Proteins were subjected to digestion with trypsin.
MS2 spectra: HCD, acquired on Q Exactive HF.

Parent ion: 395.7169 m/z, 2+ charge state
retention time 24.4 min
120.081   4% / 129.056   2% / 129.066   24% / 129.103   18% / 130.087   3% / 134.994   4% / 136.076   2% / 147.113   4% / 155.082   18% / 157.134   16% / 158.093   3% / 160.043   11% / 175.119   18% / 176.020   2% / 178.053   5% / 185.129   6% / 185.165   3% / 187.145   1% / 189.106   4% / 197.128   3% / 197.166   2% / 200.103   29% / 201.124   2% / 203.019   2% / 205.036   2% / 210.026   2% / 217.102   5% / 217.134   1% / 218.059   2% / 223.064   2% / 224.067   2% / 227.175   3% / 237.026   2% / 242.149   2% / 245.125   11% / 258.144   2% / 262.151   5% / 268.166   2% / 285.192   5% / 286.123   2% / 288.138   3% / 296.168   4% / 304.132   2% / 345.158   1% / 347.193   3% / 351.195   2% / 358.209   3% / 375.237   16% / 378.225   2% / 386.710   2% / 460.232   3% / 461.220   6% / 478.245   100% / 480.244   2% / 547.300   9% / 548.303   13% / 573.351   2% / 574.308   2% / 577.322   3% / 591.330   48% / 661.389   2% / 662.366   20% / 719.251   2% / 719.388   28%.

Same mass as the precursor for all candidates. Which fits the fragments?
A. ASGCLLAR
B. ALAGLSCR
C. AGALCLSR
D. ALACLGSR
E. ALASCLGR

Answer: C
Ion matches (b and y): 2 for A, 4 for B, 10 for C, 4 for D and 3 for E.

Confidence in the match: almost certain, 99%
Peak identities:
y4 478.245
y5 591.330
b3 200.103
y7 719.388
b2 129.066
y6 662.366
y1 175.119
y3 375.237
AL-28 internal 157.134
y2-17 245.125
AL internal 185.129
y4-17 461.220
LC internal 217.102
y2 262.151
LC-28 internal 189.106
y5^2 296.168
y3-17 358.209
ALC internal 288.138
y1-17 158.093
y4-18 460.232
y5-17 574.308
CLS internal 304.132
precursor-18^2 386.710
GAL internal 242.149
CLS-18 internal 286.123
y7-18^2 351.195
LS internal 201.124
GALC internal 345.158